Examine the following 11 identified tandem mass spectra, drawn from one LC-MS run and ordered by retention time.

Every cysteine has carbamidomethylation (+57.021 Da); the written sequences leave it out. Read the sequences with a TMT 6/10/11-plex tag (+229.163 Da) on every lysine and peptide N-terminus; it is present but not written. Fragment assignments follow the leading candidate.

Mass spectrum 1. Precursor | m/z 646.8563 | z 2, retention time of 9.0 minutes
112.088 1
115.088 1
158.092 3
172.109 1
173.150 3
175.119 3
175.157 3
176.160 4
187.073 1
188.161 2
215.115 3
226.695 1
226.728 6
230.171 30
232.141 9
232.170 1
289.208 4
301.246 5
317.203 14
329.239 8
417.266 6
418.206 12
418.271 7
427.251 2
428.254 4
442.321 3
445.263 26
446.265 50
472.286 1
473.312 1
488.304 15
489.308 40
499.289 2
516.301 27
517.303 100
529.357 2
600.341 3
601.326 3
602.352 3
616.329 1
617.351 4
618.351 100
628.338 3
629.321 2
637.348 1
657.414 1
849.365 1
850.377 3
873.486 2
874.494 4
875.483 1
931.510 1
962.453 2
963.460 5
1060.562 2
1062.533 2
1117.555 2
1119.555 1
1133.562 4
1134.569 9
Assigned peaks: 112.088 -> Imm-R-NH3 | 158.092 -> y1-NH3 | 175.119 -> y1 | 215.115 -> y2-NH3 | 230.171 -> intact tag | 232.141 -> y2 | 301.246 -> a1 | 329.239 -> b1 | 418.206 -> y4 | 442.321 -> b2 | 529.357 -> b3 | 657.414 -> b4 | 849.365 -> y8 | 850.377 -> y8 isotope | 873.486 -> b6 | 874.494 -> b6 isotope | 875.483 -> b6 2nd isotope | 962.453 -> y9 | 963.460 -> y9 isotope
Rank 1: VLSQTDGEGR at M+2
Estimated probability: 90%
Modified residues: only the fixed ones; Molecular formula: C50[13C]4H92N15[15N]O20; Intensity explained: 18%; Bonds covered: 7 of 9; Source protein: 1-aminocyclopropane-1-carboxylate oxidase 4 (ACO4, Q06588)

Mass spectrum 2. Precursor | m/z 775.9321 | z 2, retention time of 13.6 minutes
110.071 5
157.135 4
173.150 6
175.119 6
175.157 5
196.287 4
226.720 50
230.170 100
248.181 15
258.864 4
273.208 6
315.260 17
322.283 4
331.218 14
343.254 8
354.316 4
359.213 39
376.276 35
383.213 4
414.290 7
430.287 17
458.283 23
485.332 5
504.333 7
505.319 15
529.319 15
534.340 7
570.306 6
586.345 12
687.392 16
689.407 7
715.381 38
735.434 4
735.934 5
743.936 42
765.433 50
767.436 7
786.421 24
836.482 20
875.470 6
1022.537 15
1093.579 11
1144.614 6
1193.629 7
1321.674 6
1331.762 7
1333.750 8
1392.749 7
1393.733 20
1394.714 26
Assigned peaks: 230.170 -> intact tag | 331.218 -> a1 | 359.213 -> b1 | 376.276 -> y1 | 430.287 -> a2 | 458.283 -> b2 | 505.319 -> y2 | 529.319 -> b3 | 586.345 -> b4 | 687.392 -> a5 | 715.381 -> b5 | 765.433 -> y4 | 786.421 -> b6 | 1022.537 -> y7 | 1093.579 -> y8
Rank 1: EVAGQ(deam)APYEK
Estimated probability: 99%
Modified residues: deamidation on Q5; Molecular formula: C64[13C]8H113N13[15N]2O22; Intensity explained: 55%; Bonds covered: 8 of 9

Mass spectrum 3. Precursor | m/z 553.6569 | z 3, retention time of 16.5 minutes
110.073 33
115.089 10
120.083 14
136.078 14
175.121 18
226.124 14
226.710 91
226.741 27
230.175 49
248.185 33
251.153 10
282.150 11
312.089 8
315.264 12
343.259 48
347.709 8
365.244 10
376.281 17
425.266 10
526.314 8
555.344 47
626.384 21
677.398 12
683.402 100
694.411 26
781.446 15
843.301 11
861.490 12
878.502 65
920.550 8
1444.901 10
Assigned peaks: 110.073 -> Imm-H | 175.121 -> y1 | 226.124 -> AGP internal | 230.175 -> intact tag | 251.153 -> HL internal | 282.150 -> PPS internal | 315.264 -> a1 | 343.259 -> b1 | 347.709 -> y6++ | 425.266 -> y3 | 526.314 -> y4 | 555.344 -> b3 | 626.384 -> b4 | 683.402 -> b5 | 694.411 -> y6 | 781.446 -> y7 | 878.502 -> y8
Rank 1: LPDAGPPSPATHLR at M+1
Estimated probability: 99%
Modified residues: only the fixed ones; Molecular formula: C71[13C]4H121N20[15N]O21; Intensity explained: 64%; Bonds covered: 10 of 13

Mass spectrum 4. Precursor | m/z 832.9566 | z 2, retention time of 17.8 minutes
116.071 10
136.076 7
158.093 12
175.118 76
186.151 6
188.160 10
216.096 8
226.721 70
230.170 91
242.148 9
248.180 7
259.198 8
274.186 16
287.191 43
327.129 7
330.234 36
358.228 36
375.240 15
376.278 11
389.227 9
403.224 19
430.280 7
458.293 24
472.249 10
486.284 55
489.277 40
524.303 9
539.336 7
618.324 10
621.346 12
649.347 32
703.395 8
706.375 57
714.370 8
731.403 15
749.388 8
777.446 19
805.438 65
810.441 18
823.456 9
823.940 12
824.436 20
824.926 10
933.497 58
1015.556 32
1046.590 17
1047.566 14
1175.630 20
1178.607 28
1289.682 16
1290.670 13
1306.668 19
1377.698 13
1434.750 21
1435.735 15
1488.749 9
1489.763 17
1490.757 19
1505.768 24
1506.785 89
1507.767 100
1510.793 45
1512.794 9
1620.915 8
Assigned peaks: 136.076 -> Imm-Y | 158.093 -> y1-NH3 | 175.118 -> y1 | 216.096 -> NT internal | 230.170 -> intact tag | 242.148 -> QL internal | 259.198 -> a1 | 274.186 -> y2 | 287.191 -> b1 | 330.234 -> a2 | 358.228 -> b2 | 375.240 -> y3 | 458.293 -> a3 | 472.249 -> y4-NH3 | 486.284 -> b3 | 489.277 -> y4 | 618.324 -> y5 | 621.346 -> a4 | 649.347 -> b4 | 706.375 -> b5 | 714.370 -> y6-NH3 | 731.403 -> y6 | 777.446 -> a6 | 805.438 -> b6 | 823.456 -> precursor-H2O++ | 823.940 -> precursor-NH3++ | 824.436 -> precursor-NH3++ isotope | 824.926 -> precursor-NH3++ 2nd isotope | 933.497 -> b7 | 1015.556 -> y9 | 1046.590 -> b8 | 1175.630 -> b9 | 1178.607 -> y10 | 1289.682 -> b10 | 1290.670 -> b10 isotope | 1306.668 -> y11 | 1377.698 -> y12 | 1489.763 -> b12 | 1490.757 -> b12 isotope
Rank 1: GAQYGVQLENTVR at M+1
Estimated probability: 90%
Modified residues: only the fixed ones; Molecular formula: C69[13C]4H119N20[15N]O23; Intensity explained: 65%; Bonds covered: 12 of 12

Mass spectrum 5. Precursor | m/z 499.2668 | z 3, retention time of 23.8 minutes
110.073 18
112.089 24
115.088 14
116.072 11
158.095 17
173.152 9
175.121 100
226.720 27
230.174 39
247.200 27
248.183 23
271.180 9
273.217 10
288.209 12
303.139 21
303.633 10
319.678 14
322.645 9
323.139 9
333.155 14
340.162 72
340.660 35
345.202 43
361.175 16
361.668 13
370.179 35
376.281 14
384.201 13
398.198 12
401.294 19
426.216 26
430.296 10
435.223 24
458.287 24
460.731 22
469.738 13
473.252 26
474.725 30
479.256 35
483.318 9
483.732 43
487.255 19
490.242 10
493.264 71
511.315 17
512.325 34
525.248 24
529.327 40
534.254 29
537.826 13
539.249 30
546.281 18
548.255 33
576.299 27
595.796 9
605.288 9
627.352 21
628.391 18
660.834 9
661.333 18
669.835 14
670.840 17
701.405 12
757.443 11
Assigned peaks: 112.089 -> Imm-R-NH3 | 158.095 -> y1-NH3 | 175.121 -> y1 | 230.174 -> intact tag | 271.180 -> y2-NH3 | 288.209 -> y2 | 345.202 -> b1 | 401.294 -> y3 | 430.296 -> a2 | 458.287 -> b2 | 493.264 -> precursor-H2O+++ | 511.315 -> b3-H2O | 512.325 -> y4-H2O | 529.327 -> b3 | 576.299 -> y10++ | 627.352 -> y5-NH3 | 628.391 -> b4 | 701.405 -> y6
Rank 1: DLAVEGNEIIR plus a calcium ion in place of two protons (+37.947 Da), site not determined
Estimated probability: 90%
Source protein: Ribulose bisphosphate carboxylase large chain (rbcL, O03042)

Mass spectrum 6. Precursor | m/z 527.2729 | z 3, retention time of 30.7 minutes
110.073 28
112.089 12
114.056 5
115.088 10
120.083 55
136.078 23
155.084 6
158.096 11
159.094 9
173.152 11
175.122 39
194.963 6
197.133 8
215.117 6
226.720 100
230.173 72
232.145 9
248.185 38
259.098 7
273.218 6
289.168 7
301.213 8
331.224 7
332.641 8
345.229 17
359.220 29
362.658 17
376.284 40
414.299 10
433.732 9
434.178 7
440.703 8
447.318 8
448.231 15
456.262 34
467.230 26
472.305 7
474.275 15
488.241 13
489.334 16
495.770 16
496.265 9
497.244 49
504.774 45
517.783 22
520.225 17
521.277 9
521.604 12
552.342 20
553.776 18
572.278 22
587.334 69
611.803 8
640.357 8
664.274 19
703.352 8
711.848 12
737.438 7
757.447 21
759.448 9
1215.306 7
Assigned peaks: 112.089 -> Imm-R-NH3 | 158.096 -> y1-NH3 | 175.122 -> y1 | 215.117 -> y2-NH3 | 230.173 -> intact tag | 232.145 -> y2 | 331.224 -> a1 | 345.229 -> y3 | 359.220 -> b1 | 362.658 -> y6++ | 440.703 -> y8++ | 456.262 -> y4-H2O | 472.305 -> b2 | 474.275 -> y4 | 488.241 -> y9-H2O++ | 497.244 -> y9++ | 521.277 -> precursor-H2O+++ | 521.604 -> precursor-NH3+++ | 587.334 -> b3 | 757.447 -> b5
Rank 1: EIDIGVPDEIGR and a calcium ion in place of two protons (+37.947 Da), position not fixed by the fragments
Estimated probability: 90%

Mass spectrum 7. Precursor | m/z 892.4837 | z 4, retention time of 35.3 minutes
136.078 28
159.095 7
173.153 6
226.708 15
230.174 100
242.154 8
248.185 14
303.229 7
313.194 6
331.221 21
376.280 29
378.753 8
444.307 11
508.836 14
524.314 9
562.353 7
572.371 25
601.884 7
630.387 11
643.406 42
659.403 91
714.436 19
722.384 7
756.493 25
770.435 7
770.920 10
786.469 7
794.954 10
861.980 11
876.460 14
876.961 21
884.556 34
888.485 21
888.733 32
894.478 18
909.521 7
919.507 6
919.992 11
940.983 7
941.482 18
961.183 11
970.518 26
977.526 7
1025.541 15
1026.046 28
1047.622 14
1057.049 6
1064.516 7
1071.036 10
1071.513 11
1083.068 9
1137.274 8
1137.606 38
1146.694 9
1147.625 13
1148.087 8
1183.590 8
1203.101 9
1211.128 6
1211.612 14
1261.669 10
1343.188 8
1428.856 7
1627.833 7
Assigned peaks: 136.078 -> Imm-Y | 159.095 -> Imm-W | 230.174 -> intact tag | 242.154 -> LQ internal | 303.229 -> a1 | 313.194 -> LQA internal | 331.221 -> b1 | 376.280 -> y1 | 444.307 -> b2 | 508.836 -> y5++ | 562.353 -> y3 | 572.371 -> b3 | 601.884 -> y6++ | 630.387 -> y7++ | 643.406 -> b4 | 659.403 -> y4 | 714.436 -> y9++ | 756.493 -> b5 | 884.556 -> b6 | 1025.541 -> y14++ | 1026.046 -> y14++ isotope | 1047.622 -> b7 | 1146.694 -> b8 | 1211.128 -> y17++ | 1211.612 -> y17++ isotope
Rank 1: TLQALQYVQENPDEVCPAGWKPGEK and a sodium ion in place of a proton (+21.982 Da), position not fixed by the fragments
Estimated probability: 90%

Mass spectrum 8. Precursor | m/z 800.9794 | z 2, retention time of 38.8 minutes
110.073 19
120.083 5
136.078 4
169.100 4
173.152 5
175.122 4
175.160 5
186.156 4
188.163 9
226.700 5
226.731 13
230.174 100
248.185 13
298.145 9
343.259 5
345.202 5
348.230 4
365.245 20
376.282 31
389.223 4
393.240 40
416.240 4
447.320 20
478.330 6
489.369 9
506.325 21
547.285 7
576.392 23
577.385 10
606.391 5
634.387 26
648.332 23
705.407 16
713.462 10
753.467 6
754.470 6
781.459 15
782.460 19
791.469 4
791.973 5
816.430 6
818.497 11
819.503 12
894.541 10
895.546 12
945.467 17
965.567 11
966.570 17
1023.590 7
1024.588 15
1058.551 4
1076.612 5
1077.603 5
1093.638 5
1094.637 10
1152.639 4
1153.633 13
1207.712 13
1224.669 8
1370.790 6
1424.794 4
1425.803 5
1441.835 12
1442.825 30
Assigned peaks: 120.083 -> Imm-F | 136.078 -> Imm-Y | 230.174 -> intact tag | 365.245 -> a1 | 376.282 -> y1 | 389.223 -> LQF internal | 393.240 -> b1 | 447.320 -> y2 | 478.330 -> a2 | 506.325 -> b2 | 606.391 -> a3 | 634.387 -> b3 | 705.407 -> y4 | 753.467 -> a4 | 754.470 -> a4 isotope | 781.459 -> b4 | 782.460 -> b4 isotope | 791.469 -> precursor-NH3++ | 791.973 -> precursor-NH3++ isotope | 818.497 -> y5 | 819.503 -> y5 isotope | 894.541 -> b5 | 895.546 -> b5 isotope | 965.567 -> y6 | 966.570 -> y6 isotope | 1023.590 -> b6 | 1024.588 -> b6 isotope | 1093.638 -> y7 | 1094.637 -> y7 isotope | 1152.639 -> b7 | 1153.633 -> b7 isotope
Rank 1: YLQFLEEAK at M+2
Estimated probability: 99%
Modified residues: only the fixed ones; Molecular formula: C70[13C]8H121N13[15N]2O20; Intensity explained: 61%; Bonds covered: 8 of 8

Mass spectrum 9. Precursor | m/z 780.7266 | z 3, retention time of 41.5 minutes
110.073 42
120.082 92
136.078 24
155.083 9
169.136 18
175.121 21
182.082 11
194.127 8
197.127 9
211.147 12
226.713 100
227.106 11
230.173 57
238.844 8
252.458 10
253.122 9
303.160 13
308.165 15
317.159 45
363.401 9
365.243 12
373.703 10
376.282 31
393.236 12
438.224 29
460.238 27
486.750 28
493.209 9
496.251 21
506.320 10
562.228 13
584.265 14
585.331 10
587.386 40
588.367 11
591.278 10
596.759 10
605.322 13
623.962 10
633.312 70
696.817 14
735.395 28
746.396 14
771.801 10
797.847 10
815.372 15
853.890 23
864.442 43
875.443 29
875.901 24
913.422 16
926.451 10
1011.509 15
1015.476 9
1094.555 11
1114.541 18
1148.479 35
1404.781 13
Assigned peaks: 110.073 -> Imm-H | 120.082 -> Imm-F | 136.078 -> Imm-Y | 175.121 -> y1 | 230.173 -> intact tag | 365.243 -> a1 | 393.236 -> b1 | 460.238 -> y4 | 506.320 -> b2 | 591.278 -> y5 | 735.395 -> b5 | 815.372 -> y7 | 864.442 -> b6 | 1011.509 -> b7 | 1094.555 -> b8-H2O | 1114.541 -> y10
Rank 1: YLGGDEFTLADLSHMPGMR at M+1
Estimated probability: 99%
Modified residues: only the fixed ones; Molecular formula: C100[13C]4H160N25[15N]O31S2; Intensity explained: 35%; Bonds covered: 10 of 18

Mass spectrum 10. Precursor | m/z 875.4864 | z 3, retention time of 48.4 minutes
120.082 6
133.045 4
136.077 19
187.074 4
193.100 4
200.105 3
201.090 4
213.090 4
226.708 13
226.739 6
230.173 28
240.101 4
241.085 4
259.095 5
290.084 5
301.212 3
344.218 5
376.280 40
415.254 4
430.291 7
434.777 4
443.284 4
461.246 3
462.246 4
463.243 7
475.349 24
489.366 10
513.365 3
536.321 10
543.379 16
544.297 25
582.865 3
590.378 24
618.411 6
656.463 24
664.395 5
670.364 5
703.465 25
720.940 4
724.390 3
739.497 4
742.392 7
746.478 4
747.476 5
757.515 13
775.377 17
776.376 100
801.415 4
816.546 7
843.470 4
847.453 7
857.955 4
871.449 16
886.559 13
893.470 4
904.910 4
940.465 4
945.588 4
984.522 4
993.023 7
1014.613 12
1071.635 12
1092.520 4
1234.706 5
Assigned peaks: 136.077 -> Imm-Y | 230.173 -> intact tag | 376.280 -> y1 | 430.291 -> b2 | 475.349 -> y2 | 543.379 -> b3 | 590.378 -> y3 | 656.463 -> b4 | 703.465 -> y4 | 739.497 -> b5-H2O | 757.515 -> b5 | 816.546 -> y5 | 886.559 -> b6 | 945.588 -> y6 | 1014.613 -> b7 | 1071.635 -> b8 | 1234.706 -> b9
Rank 1: TVLLTEQGYEDAEEILDVK at M+1
Estimated probability: 99%
Modified residues: only the fixed ones; Molecular formula: C111[13C]8H193N23[15N]2O40; Intensity explained: 43%; Bonds covered: 14 of 18

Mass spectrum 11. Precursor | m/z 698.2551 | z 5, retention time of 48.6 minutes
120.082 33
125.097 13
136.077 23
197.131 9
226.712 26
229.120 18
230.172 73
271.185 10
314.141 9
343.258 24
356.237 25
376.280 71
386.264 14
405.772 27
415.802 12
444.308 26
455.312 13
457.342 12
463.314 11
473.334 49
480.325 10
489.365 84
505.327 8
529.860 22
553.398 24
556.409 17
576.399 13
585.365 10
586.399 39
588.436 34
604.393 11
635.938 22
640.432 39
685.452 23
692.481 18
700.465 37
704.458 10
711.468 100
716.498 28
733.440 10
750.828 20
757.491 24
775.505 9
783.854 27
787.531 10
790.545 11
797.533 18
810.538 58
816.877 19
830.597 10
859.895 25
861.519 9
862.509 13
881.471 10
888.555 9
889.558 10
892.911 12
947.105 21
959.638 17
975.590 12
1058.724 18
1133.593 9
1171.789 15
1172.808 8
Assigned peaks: 197.131 -> PV internal | 229.120 -> VE internal | 230.172 -> intact tag | 314.141 -> PES internal | 376.280 -> y1 | 415.802 -> y3++ | 444.308 -> b2 | 457.342 -> VK internal | 473.334 -> y2 | 480.325 -> y4++ | 529.860 -> y5++ | 556.409 -> VVK internal | 586.399 -> y6++ | 635.938 -> y7++ | 640.432 -> b4 | 685.452 -> EVVK internal | 692.481 -> y8++ | 711.468 -> b5 | 750.828 -> y14+++ | 783.854 -> y15+++ | 790.545 -> y10++ | 797.533 -> b11++ | 810.538 -> b6 | 816.877 -> y16+++ | 830.597 -> y3 | 859.895 -> y17+++ | 892.911 -> y18+++ | 947.105 -> y13++ | 959.638 -> y4 | 1058.724 -> y5 | 1171.789 -> y6 | 1172.808 -> y6 isotope
Rank 1: TLPVAVVEVVKPESPVLVIVEKPK at M+1
Estimated probability: 99%
Modified residues: only the fixed ones; Molecular formula: C153[13C]16H289N31[15N]4O41; Intensity explained: 59%; Bonds covered: 18 of 23

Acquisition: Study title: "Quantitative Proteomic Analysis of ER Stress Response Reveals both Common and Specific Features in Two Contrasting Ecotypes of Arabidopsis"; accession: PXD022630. Material from Arabidopsis thaliana was analysed. The study compares the proteome response to endoplasmic reticulum stress, induced by tunicamycin, in seedlings of two Arabidopsis ecotypes (Col and Ler) differing in stress sensitivity, with a bzip28 bzip60 double mutant in the Col background as a further control. Untreated and treated seedlings were analysed in three biological replicates using TMT isobaric labelling, so each run holds a mix of conditions. Whole 9-day-old seedlings treated 12 h with 5 µg/mL tunicamycin or untreated; urea lysis, TCA precipitation, trypsin digestion, TMT labelling, high-pH reverse-phase fractionation, nanoLC-MS/MS on Q Exactive Plus. The digest was prepared with trypsin. Precursors were fragmented using HCD.